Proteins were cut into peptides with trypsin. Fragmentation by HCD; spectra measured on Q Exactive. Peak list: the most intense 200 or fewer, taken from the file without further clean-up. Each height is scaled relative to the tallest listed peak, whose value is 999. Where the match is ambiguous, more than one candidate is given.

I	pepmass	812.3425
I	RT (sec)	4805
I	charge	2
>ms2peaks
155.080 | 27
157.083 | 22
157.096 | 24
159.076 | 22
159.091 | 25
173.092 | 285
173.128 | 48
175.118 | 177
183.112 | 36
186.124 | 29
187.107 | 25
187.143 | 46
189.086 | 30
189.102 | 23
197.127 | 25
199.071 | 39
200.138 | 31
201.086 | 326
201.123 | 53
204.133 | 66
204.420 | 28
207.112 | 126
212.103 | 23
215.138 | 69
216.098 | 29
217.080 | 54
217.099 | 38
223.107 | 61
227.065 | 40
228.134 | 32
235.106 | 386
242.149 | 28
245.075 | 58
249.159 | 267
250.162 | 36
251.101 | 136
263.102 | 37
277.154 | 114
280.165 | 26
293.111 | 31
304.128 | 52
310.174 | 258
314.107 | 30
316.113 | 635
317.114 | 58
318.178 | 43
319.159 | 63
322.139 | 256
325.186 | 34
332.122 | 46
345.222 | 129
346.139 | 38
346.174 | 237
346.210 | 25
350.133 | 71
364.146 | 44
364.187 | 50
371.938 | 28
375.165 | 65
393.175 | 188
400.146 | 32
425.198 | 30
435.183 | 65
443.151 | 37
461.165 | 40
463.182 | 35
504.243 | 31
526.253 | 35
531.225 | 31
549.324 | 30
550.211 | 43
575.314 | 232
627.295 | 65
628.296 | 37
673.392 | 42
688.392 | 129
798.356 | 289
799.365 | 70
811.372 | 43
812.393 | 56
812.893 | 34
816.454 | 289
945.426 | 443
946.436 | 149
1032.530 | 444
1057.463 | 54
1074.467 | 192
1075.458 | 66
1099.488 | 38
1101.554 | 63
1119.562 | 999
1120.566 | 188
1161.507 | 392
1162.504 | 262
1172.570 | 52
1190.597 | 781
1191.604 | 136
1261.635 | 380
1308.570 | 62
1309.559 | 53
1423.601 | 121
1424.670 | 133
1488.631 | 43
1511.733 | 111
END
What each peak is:
310.17,y2 +YK
425.20,y3 +D
526.25,y4 +T
627.30,y5 +T
798.36,y7 +GN
945.43,y8 +F
1074.47,y9 +E
1161.51,y10 +S
1308.57,y11 +F
1423.60,y12 +D
201.09,b2 +AE
316.11,b3 +D
463.18,b4 +F
550.21,b5 +S
173.09,a2
435.18,a4
332.12,DFS-H2O internal
346.14,FSE-H2O internal
350.13,DFS internal
364.15,FSE internal
317.11,b3+i
628.30,y5+i
799.37,y7+i
946.44,y8+i
1162.50,y10+i
Suggested sequence: AEDFSEFGNTTDYK [99%]
Calculated mass: 1622.6736 Da